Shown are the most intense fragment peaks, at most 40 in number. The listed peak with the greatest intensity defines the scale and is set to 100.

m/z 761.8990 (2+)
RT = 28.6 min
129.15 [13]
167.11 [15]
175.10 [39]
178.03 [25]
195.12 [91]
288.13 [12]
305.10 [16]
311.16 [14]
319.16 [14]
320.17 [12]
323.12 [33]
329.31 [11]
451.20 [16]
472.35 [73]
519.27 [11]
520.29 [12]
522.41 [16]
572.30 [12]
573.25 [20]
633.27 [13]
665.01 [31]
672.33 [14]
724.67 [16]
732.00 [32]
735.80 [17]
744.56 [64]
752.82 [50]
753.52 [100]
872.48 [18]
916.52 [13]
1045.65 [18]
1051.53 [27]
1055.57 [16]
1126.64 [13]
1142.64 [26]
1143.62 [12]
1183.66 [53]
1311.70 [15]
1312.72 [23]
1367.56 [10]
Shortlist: {"GHQGAAEMLRPISR": "99%"}
Formula: C63H107N23O19S
Calculated mass: 1521.7834 Da
Species: Mycolicibacterium smegmatis
Neutral mass: 1521.783 Da
Order not shown by the fragments: G1-H2, M8-R10, P11-S13
Peak identities: 167.11 (a2) | 175.10 (y1) | 178.03 (b2-NH3) | 195.12 (b2) | 305.10 (b3-H2O) | 323.12 (b3) | 451.20 (b5) | 472.35 (y4) | 522.41 (b6) | 572.30 (y10++) | 633.27 (b7-H2O) | 665.01 (y12++) | 752.82 (precursor-H2O++) | 872.48 (y7) | 1051.53 (b10) | 1055.57 (y9-NH3) | 1126.64 (y10-NH3) | 1143.62 (y10) | 1183.66 (y11-NH3) | 1311.70 (y12-NH3)

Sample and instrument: The sample was sourced from Mycolicibacterium smegmatis. Recorded for this sample: material: whole cells; medium: Middlebrook 7H9; time: mid-exponential phase (OD600 0.8); genotype: wild type. Digestion was done with trypsin. The mass spectrometer was Orbitrap Fusion. Low-resolution MS/MS; allow 0.5 m/z on fragment masses.